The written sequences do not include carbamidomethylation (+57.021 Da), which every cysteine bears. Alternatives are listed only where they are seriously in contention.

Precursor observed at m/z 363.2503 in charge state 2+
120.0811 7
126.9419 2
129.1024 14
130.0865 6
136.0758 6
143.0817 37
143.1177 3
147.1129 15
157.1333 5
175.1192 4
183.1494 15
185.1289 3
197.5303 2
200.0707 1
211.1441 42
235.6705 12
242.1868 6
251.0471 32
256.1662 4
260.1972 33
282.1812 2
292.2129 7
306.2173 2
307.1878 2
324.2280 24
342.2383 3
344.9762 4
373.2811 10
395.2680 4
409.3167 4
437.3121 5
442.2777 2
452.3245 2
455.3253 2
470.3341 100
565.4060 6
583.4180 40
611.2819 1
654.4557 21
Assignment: AALPLLK
Posterior probability: 35%
Alternatives: AALPILK (prob. 30%); AAIPLLK (prob. 30%)
I/L variants: identical fragment masses.
Peak identities (first sequence): 129.10: y1-H2O, 130.09: y1-NH3, 143.08: b2, 147.11: y1, 157.13: int(AL-CO), 183.15: int(LP-CO), 185.13: int(AL), 211.14: int(LP), 235.67: y4++, 242.19: y2-H2O, 256.17: b3, 260.20: y2, 282.18: int(ALP), 292.21: y5++, 324.23: int(LPL), 373.28: y3, 395.27: int(ALPL), 437.31: int(LPLL), 452.32: y4-H2O, 470.33: y4, 583.42: y5, 654.46: y6

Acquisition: Cleaved with trypsin. Tandem mass spectra were obtained by HCD.